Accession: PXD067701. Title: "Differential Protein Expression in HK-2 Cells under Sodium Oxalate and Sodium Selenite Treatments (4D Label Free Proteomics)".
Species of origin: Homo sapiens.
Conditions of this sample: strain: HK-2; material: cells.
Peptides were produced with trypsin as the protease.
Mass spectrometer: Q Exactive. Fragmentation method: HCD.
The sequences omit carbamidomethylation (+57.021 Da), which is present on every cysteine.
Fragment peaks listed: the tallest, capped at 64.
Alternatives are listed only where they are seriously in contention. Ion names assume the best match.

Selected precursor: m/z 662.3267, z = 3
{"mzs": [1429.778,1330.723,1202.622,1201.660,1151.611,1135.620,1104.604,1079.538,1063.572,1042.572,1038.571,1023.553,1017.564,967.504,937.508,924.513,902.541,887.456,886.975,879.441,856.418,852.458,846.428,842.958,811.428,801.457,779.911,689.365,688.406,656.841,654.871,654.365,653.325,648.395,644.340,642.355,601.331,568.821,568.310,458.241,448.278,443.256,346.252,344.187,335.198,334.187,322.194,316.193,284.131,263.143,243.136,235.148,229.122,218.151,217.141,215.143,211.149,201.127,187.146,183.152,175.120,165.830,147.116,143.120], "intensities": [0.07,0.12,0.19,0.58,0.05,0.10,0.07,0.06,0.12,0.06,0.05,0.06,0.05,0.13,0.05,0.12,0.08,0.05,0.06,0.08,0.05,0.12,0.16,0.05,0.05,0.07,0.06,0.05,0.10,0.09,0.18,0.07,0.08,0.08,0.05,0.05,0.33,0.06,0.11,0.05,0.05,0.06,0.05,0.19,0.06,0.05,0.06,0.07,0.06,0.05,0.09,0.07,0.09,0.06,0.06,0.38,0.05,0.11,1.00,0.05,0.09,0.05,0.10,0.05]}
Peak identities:
| m/z | ion |
|---|---|
| 147.116 | y_1 |
| 335.198 | y_3 |
| 448.278 | y_4 |
| 648.395 | y_6 |
| 967.504 | y_9 |
| 1038.571 | y_10 |
| 1135.620 | y_11 |
| 568.310 | y_11^2 |
| 856.418 | y_17^2 |
| 316.193 | y_6-NH3^2 |
Leading candidate: SADSTTEGTPADGFTVLSTK
Probability correct: 80%
Precursor neutral mass: 1983.958 Da